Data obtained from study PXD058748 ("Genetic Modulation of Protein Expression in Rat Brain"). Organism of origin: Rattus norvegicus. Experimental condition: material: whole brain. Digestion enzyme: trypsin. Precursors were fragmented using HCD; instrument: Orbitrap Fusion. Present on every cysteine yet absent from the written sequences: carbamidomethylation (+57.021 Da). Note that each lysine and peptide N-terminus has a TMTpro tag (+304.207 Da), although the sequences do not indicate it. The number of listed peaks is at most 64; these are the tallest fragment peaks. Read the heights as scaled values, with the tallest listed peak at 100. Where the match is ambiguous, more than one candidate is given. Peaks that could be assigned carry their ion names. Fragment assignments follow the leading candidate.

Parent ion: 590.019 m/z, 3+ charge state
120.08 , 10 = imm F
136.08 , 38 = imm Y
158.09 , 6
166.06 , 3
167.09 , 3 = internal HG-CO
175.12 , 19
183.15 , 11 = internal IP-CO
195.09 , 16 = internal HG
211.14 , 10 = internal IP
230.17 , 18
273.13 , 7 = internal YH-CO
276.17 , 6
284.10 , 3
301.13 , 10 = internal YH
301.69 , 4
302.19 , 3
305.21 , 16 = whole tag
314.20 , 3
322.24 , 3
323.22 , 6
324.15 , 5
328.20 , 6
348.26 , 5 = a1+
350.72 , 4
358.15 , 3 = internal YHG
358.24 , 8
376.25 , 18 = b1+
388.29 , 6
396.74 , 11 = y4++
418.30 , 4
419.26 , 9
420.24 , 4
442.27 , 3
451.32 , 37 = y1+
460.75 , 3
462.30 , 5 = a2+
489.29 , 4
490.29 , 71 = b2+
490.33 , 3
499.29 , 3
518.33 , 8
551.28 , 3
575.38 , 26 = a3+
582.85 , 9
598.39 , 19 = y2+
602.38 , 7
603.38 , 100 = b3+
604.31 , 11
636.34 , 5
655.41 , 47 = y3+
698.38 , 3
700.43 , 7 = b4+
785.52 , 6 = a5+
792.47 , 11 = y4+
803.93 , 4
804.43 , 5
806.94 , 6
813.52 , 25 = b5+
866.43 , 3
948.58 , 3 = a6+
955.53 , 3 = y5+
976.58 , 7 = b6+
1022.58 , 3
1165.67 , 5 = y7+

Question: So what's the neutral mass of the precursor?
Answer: By the relation M = (m/z − 1.00728) × 3, M is 1767.035 Da.

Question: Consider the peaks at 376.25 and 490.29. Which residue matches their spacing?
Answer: The gap comes to 114.04. The residue that fits is asparagine (N), residue mass 114.04.

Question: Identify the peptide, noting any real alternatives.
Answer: ANIPLYHGFK
Reliability: confident, 99%
Runners-up: -

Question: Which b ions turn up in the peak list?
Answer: b1, b2, b3, b4, b5 and b6.

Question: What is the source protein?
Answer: E3 ubiquitin-protein ligase UBR4 (Ubr4, Q2TL32), residues 905 to 914; the same sequence is also encoded elsewhere (other genes: 1).

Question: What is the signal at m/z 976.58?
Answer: Peak m/z 976.58 -> b6+: the first 6 residues (ANIPLY), charge 1+.